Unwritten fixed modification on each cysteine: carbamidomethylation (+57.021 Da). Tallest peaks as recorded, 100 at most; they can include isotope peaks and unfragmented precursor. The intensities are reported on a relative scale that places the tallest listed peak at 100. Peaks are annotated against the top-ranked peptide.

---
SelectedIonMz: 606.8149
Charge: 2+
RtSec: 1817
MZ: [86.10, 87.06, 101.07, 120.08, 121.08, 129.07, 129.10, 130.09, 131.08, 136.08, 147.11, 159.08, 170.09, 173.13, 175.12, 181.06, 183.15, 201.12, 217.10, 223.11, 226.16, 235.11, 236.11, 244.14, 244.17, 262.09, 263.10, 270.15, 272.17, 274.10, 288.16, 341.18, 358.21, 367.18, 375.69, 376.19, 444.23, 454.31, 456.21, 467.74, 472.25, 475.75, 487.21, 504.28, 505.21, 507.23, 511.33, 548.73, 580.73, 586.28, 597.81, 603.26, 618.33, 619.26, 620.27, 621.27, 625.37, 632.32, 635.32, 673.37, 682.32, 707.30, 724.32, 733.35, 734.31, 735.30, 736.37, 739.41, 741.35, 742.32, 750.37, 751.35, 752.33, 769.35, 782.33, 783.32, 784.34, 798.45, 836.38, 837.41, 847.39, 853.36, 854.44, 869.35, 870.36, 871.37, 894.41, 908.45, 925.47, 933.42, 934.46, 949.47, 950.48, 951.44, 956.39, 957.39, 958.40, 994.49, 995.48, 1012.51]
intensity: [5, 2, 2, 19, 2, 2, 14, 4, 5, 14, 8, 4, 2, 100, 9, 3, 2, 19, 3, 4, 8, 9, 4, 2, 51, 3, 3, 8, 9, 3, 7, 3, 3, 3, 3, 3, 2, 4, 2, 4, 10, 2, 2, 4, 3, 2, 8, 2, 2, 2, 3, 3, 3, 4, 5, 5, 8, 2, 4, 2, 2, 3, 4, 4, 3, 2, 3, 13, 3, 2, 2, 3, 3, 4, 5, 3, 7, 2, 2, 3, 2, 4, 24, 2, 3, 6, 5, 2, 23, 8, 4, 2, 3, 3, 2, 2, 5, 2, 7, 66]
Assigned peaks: 147.11: y1; 244.17: y2; 454.31: y4; 511.33: y5; 625.37: y6; 739.41: y7; 854.44: y8; 925.47: y9; 1012.51: y10; 201.12: b2; 288.16: b3; 129.10: y1-H2O; 130.09: y1-NH3; 226.16: y2-H2O; 837.41: y8-NH3; 908.45: y9-NH3; 994.49: y10-H2O; 995.48: y10-NH3; 270.15: b3-H2O; 341.18: b4-H2O; 456.21: b5-H2O; 173.13: a2; 597.81: prec-H2O^2; 131.08: SA-CO internal; 159.08: SA internal; 274.10: SAD internal; 86.10: L/I immonium; 87.06: N immonium
Call: SLSADNNGPIPK
Est. probability: 0.99
Mods: none | Elemental formula: C51H85N15O19 | Monoisotopic mass: 1211.6146 Da | Bonds covered: 9 of 11 | Protein: Prokaryotic-type class I peptide chain release factors domain-containing protein (KIW84_042112, A0A9D5AS68) | Species: Pisum sativum | Neutral mass: 1211.615 Da

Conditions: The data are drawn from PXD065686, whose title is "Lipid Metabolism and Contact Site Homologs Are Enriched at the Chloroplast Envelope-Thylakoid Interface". This one is from Lathyrus oleraceus. Digested with trypsin. Note that the instrument was Orbitrap Eclipse.